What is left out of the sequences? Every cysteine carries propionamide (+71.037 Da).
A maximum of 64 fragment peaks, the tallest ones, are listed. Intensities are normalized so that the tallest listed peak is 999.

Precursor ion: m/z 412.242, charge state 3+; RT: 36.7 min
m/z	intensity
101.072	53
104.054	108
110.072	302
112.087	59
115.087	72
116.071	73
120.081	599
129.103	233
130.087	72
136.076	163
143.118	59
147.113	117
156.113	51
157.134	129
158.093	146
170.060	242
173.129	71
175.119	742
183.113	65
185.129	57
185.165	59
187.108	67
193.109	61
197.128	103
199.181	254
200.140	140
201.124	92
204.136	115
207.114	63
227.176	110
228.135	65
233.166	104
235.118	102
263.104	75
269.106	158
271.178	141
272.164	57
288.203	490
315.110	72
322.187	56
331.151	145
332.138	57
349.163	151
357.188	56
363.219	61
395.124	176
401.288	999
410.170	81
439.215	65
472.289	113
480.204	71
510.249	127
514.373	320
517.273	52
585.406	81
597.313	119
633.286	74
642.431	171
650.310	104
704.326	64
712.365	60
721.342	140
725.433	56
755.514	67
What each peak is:
175.12  y1 +R
288.20  y2 +L
401.29  y3 +L
514.37  y4 +I
585.41  y5 +A
642.43  y6 +G
755.51  y7 +L
349.16  b3 +NPH
480.20  b4 +M
650.31  b6 +LG
721.34  b7 +A
158.09  y1-NH3
271.18  y2-NH3
331.15  b3-H2O
332.14  b3-NH3
633.29  b6-NH3
704.33  b7-NH3
157.13  internal AI-CO
185.13  internal AI
199.18  internal IL-CO
227.18  internal IL
235.12  internal PH
269.11  internal HM
439.22  internal HMLG
104.05  imm(M)
110.07  imm(H)
112.09  imm(R-NH3)
Proposed peptide: NPHMLGAILLR
Confidence: 99%
Mods: none
Calculated monoisotopic mass: 1233.7016 Da
Measured neutral mass: 1233.704 Da
Stretches of unproven order: N1-H3

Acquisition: Digest: trypsin. Data were collected on Q Exactive.